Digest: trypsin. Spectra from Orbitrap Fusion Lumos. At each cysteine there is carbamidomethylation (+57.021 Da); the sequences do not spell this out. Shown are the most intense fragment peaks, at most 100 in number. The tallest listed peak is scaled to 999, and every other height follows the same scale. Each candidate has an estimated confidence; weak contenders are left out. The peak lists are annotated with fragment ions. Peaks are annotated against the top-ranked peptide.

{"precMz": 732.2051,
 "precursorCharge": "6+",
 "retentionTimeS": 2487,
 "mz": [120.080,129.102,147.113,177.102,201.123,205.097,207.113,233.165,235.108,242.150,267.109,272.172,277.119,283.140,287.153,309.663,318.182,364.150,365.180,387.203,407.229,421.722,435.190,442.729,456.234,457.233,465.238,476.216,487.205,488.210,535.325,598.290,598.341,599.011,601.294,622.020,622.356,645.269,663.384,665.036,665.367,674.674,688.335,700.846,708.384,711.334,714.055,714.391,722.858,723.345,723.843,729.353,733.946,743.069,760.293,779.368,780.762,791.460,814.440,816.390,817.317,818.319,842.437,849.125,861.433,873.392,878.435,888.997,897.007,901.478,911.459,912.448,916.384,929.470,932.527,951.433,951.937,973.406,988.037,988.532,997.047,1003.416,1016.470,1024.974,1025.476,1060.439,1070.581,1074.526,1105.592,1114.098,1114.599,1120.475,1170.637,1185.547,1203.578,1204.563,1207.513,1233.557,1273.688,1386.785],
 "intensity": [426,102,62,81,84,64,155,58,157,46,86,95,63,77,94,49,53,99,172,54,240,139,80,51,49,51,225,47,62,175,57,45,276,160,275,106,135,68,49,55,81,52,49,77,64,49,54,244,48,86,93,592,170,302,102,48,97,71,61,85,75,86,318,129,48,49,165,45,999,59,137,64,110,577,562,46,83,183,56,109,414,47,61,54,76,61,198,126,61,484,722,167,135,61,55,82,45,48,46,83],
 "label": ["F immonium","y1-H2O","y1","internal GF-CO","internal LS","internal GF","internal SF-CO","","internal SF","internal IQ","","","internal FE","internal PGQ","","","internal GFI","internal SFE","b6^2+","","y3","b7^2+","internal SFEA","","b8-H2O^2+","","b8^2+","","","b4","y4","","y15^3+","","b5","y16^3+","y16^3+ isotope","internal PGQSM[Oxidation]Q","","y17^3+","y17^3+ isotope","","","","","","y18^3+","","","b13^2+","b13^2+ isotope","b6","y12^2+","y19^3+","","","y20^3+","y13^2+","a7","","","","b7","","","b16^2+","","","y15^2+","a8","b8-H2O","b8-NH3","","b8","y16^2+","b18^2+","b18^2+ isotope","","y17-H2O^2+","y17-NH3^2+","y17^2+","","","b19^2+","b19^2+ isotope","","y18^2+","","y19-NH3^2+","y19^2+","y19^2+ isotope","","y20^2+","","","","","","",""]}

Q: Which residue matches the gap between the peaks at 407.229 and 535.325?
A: The two peaks differ by 128.096; this matches lysine (K), residue mass 128.095.

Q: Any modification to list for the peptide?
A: Yes, modified as follows: oxidation on M13.

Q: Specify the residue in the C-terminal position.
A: K, that is, lysine.

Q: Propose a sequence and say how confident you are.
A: {"TRDDIQLSPGQSM[Oxidation]QDGVGFISFEAPNDTRPHIITIKPYK": "confident, 99%"}

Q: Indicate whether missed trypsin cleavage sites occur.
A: 1 skipped, after R2.

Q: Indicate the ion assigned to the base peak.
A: The peak at m/z 897.007 is y15^2+: the last 15 residues (PNDTRPHIITIKPYK), charge 2+.

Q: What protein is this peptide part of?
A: Leucine rich repeat protein (CUC04_04780, A0A2G9IG63), residues 109 to 147 (shared; other genes: 10).

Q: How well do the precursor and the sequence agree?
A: Using the theoretical m/z of 732.2057, one obtains an error of -0.9 ppm.